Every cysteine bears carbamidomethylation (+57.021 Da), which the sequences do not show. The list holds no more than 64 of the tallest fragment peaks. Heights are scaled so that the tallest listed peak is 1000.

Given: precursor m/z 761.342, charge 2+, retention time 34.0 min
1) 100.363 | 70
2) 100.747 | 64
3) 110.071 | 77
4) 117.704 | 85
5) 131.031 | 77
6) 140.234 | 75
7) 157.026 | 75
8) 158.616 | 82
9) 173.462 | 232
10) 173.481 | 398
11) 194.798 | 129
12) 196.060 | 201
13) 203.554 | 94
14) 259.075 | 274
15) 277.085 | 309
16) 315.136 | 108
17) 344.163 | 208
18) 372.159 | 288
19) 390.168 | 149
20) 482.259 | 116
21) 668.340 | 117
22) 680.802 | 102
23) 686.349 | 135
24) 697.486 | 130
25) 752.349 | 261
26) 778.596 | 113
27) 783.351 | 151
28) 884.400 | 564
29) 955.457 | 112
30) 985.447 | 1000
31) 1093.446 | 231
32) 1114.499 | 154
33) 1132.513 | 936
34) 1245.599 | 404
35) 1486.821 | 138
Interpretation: EM(ox)IFTTDDAYATK
Estimated confidence: 99%
PTMs: oxidation on M2 | Monoisotopic mass: 1520.6705 Da | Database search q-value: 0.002 | Source protein: Pyruvate kinase (pyk1, B6K173) | Position in protein: 115-127 | Measured neutral mass: 1520.669 Da | Specificity: one end was not made by the enzyme
Fragment matches: {"259.075": "b(2)-18", "277.085": "b(2)", "372.159": "b(3)-18", "390.168": "b(3)", "482.259": "y(4)", "783.351": "y(7)", "884.400": "y(8)", "985.447": "y(9)", "1114.499": "y(10)-18", "1132.513": "y(10)", "1245.599": "y(11)"}

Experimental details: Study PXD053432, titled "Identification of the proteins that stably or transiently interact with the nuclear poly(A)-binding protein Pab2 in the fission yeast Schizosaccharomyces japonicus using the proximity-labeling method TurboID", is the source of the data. Sample species: Schizosaccharomyces japonicus. The peptides come from proteins digested with trypsin. Fragmentation was carried out by HCD, with Orbitrap Fusion as the instrument.